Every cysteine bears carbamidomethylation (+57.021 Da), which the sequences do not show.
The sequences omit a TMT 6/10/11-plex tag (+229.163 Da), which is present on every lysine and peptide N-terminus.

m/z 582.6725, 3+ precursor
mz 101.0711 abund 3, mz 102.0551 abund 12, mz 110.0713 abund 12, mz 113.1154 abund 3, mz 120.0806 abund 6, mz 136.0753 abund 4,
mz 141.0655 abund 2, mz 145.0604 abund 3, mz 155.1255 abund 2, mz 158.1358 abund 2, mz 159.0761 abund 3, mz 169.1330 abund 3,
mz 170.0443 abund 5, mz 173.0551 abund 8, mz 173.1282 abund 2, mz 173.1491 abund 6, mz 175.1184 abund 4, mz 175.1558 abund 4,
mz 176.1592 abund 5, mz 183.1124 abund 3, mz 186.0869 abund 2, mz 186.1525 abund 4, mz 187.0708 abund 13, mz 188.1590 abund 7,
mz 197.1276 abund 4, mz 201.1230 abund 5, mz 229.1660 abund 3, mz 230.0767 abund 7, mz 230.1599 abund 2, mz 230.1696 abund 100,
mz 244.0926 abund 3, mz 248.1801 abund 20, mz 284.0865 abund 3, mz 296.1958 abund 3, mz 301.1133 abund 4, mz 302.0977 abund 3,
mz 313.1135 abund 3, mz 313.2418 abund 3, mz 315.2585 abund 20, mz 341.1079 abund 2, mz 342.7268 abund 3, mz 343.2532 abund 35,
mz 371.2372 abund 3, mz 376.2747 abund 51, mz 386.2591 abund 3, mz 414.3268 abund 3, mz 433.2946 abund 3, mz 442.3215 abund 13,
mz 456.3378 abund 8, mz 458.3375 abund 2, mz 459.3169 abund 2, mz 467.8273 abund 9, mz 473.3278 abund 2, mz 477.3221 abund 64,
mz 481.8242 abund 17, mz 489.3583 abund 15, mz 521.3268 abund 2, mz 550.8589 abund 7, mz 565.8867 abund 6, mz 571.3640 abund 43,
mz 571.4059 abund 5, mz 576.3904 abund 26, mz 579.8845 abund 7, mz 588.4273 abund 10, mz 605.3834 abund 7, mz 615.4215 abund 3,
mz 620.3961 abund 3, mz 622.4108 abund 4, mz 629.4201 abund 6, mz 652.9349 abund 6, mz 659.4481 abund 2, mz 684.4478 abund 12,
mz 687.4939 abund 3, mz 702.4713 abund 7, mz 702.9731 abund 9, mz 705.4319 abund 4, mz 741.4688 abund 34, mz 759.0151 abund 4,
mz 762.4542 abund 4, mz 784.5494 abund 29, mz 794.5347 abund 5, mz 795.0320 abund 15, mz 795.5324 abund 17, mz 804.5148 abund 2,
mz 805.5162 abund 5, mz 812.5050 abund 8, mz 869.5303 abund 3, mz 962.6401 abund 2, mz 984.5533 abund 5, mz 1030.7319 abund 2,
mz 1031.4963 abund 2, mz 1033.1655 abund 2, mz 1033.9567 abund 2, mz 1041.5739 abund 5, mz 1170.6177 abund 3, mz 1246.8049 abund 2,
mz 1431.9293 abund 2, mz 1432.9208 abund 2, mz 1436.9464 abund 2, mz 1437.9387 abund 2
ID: LLDLGAGDGEVTK
ID confidence: 0.99
PTMs: only the fixed ones | Calculated mass: 1744.9977 Da | Precursor error: -1.1 ppm | Matched intensity: 53% | Backbone bonds with an ion: 12 of 12 | Protein's organism: Mus musculus | Neutral mass: 1744.996 Da | Order not fixed by the main ion series: none
Ions assigned: 230.1696 = whole tag | 477.3221 = y_2 | 376.2747 = y_1 | 571.3640 = b_3 | 343.2532 = b_1 | 741.4688 = b_5 | 576.3904 = y_3 | 315.2585 = a_1 | 684.4478 = b_4 | 102.0551 = immonium E | 812.5050 = b_6 | 456.3378 = b_2 | 230.0767 = int GDG | 984.5533 = b_8 | 1041.5739 = b_9 | 301.1133 = int GAGD | 762.4542 = y_5 | 705.4319 = y_4 | 1170.6177 = b_10 | 284.0865 = int DGE-H2O | 869.5303 = b_7 | 302.0977 = int DGE | 244.0926 = int AGD | 186.0869 = int GAG | 230.1599 = y_2-H2O(2+)

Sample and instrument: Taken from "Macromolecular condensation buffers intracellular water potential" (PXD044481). Organism(s): Mus musculus. Sample conditions: material: primary lung fibroblasts; tmt channels: control, hypoosmotic, hyperosmotic, low temperature, high temperature (duplicates) mixed in one run. Protein cleavage by trypsin. The measurements used Q Exactive as the mass spectrometer and HCD for fragmentation.